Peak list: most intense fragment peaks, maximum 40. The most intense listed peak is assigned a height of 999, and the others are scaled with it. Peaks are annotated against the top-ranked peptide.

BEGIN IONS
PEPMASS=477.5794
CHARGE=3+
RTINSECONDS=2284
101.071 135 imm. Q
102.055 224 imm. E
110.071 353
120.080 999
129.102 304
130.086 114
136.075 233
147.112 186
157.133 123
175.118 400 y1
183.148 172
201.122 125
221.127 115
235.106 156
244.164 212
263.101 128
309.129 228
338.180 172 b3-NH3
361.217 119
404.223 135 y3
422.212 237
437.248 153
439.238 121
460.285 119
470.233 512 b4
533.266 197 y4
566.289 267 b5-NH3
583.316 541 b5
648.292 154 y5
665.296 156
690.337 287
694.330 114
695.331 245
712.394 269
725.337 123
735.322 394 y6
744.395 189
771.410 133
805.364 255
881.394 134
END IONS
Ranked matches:
1. TRPDLLSDETQR, probability 99%
PTMs: none
Formula: C58H99N19O23
Monoisotopic mass: 1429.7161 Da
Mass error: +0.2 ppm
Matched intensity: 34%
Protein's organism: Sparus aurata
Neutral mass: 1429.716 Da
Residues whose order the peaks leave open: T1-D4, T10-Q11
Apparently also in the isolation window: FDDDVVSR/2 at m/z 476.72, with 263.101 = b2, 361.217 = y3, 460.285 = y4, 690.337 = y6, 805.364 = y7

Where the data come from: Species of origin: Sparus aurata. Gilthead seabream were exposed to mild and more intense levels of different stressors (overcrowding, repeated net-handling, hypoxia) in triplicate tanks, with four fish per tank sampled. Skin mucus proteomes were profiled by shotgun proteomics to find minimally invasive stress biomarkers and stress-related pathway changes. Experimental condition: material: skin mucus; treatment: repeated net-handling. Proteins were subjected to digestion with trypsin. Acquisition was done on Q Exactive.